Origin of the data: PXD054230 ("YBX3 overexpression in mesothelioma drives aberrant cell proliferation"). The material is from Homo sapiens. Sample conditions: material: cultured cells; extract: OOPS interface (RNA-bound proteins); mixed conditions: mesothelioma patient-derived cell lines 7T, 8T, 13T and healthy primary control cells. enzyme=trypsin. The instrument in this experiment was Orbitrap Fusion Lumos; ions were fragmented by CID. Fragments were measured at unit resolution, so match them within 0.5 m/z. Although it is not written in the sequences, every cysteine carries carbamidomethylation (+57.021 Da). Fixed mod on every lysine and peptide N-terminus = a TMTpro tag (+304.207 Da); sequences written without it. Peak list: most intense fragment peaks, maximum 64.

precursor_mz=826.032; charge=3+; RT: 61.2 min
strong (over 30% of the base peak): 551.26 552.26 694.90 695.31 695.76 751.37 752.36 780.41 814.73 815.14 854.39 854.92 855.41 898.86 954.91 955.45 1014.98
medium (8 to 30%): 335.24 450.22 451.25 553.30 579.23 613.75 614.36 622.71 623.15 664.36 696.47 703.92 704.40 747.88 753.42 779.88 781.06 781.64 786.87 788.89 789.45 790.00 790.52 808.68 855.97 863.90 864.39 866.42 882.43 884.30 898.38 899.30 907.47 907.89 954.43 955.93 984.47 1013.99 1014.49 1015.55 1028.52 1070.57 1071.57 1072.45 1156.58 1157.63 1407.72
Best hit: GQTNCYQSYSTMSITDCR, 0.90
Chemical formula: C94[13C]7H159N27[15N]2O37S3; Monoisotopic mass: 2475.0789 Da; Matched intensity: 31%; Source protein: Ribonuclease pancreatic (RNASE1, P61823); Taxon: Bos taurus; Precursor neutral mass: 2475.074 Da; Peptide ends: one end was not made by the enzyme
Identified fragments: y2 at 335.24; y3 at 450.22; y3 iso1 at 451.25; y4 at 551.26; y4 iso1 at 552.26; y5 at 664.36; b9-H2O^2 at 694.90; b9^2 at 703.92; y6 at 751.37; b11-H2O^2 at 788.89; b12-H2O^2 at 854.39; y7-H2O at 864.39; y7 at 882.43; b14-H2O^2 at 954.43; b15^2 at 1013.99; b6 at 1028.52; y9 at 1070.57; b16^2 at 1071.57; b7 at 1156.58; b7 iso1 at 1157.63